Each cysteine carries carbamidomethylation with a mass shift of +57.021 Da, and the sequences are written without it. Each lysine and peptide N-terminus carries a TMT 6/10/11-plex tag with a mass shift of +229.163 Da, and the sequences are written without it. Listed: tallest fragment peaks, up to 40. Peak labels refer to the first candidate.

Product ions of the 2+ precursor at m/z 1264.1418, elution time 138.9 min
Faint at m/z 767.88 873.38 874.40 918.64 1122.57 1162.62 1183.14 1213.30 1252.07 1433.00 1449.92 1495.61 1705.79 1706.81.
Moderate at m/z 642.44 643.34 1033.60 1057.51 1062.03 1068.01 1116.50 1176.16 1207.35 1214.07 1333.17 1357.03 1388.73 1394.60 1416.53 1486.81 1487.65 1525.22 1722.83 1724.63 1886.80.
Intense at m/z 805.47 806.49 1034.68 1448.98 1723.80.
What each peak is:
- 1057.51: y18++
- 642.44: b4
- 918.64: b6 +YL
- 1033.60: b7 +D
- 1162.62: b8 +E
- 805.47: y7 or b5
- 1722.83: y15 or b13
- 643.34: b4 13C
Candidate sequences:
1. ALLDYLDENTETDPSLVFSR, fairly confident
Formula: C109[13C]4H176N25[15N]O39 | Calculated monoisotopic mass: 2526.2693 Da | Intensity explained: 27% | Backbone bonds with an ion: 5 of 19 | Protein: Nipped-B-like protein (NIPBL, Q6KC79) | Taxon: Homo sapiens | Observed mass: 2526.269 Da

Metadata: Sampled organism(s): Homo sapiens. Digestion enzyme: trypsin. Recorded with CID fragmentation (instrument: Orbitrap Fusion Lumos). Fragment m/z values are accurate only to about 0.5.